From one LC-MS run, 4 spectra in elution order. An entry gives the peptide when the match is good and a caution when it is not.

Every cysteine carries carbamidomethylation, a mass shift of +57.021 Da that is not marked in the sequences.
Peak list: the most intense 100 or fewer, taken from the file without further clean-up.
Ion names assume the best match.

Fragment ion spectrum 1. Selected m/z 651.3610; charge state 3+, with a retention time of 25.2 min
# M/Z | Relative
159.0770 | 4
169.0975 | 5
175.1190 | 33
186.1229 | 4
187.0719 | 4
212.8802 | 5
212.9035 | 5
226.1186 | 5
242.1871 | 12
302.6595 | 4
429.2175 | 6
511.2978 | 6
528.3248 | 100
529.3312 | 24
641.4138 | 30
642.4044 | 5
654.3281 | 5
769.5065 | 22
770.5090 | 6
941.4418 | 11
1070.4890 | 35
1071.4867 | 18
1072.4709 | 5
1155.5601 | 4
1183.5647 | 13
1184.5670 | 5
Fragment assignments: none made
ID: unidentified
Neutral mass: 1951.061 Da

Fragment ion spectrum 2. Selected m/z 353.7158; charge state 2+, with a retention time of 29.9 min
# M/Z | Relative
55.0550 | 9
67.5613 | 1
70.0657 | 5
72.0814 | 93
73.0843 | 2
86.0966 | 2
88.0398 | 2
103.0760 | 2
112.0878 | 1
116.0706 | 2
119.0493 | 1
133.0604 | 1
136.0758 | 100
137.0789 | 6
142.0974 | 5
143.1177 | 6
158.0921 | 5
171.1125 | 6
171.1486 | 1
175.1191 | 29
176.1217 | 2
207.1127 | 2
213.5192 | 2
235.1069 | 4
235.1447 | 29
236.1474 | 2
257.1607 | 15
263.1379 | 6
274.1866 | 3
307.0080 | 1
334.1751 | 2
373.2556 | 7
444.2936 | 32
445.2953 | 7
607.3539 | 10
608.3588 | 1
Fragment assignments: none made
ID: no confident match
Neutral mass: 705.417 Da

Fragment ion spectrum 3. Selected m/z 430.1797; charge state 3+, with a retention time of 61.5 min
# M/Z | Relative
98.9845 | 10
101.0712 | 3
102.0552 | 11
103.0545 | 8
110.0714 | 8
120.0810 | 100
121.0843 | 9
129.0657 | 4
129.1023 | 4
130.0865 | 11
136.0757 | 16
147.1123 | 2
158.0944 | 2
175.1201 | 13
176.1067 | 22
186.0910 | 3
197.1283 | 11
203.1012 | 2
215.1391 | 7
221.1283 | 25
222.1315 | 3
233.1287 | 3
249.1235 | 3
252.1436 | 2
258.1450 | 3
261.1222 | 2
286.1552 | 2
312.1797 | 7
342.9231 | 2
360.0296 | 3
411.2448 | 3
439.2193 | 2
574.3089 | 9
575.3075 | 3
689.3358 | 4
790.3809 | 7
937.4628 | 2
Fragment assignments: none made
ID: no confident match
Neutral mass: 1287.517 Da

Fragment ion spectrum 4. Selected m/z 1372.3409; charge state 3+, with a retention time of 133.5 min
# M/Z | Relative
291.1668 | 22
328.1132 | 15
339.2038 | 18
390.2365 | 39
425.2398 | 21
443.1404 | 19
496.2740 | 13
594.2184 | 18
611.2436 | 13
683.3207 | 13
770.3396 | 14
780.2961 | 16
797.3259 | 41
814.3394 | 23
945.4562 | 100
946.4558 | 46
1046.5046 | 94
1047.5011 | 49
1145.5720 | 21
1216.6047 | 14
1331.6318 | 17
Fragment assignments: none made
ID: unassigned
Neutral mass: 4114.001 Da

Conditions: organism=Microbacterium sp. LEw-1055. Conditions of this sample: strain: Viu22. The peptides come from proteins digested with trypsin. The mass spectrometer used for acquisition was Q Exactive HF.